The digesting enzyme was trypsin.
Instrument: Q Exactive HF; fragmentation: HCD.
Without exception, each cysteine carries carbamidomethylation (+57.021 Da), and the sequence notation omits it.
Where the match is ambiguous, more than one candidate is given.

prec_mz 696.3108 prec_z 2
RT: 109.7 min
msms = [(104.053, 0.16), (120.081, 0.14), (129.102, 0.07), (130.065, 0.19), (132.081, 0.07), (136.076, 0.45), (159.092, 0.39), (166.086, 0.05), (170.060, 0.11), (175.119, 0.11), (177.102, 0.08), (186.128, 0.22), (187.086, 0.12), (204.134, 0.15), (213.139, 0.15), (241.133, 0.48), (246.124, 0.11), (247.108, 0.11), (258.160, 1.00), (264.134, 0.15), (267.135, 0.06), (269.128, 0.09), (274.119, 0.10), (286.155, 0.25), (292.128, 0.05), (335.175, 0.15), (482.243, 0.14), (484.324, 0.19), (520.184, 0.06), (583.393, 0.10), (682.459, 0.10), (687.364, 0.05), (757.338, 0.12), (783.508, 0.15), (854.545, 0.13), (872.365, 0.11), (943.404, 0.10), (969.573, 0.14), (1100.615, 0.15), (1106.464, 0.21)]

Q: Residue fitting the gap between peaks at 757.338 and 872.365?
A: With a residue mass of 115.027, aspartate (D) matches the gap of 115.027.

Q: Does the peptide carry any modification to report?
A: No, nothing to report.

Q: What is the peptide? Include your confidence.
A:
1. WVYADGSMFMGK (prob. 99%)

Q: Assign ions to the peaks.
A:
  204.134 y2
  335.175 y3
  482.243 y4
  757.338 y7
  872.365 y8
  943.404 y9
  1106.464 y10
  286.155 b2
  129.102 y1-H2O
  258.160 a2
  104.053 immonium M
  120.081 immonium F
  136.076 immonium Y
  159.092 immonium W
Probably co-isolated: QYMDATVVPVLR [z=2] - y1 175.119, b2 292.128, y4 484.324, y5 583.393, y6 682.459, y7 783.508, y8 854.545, y9 969.573, y10 1100.615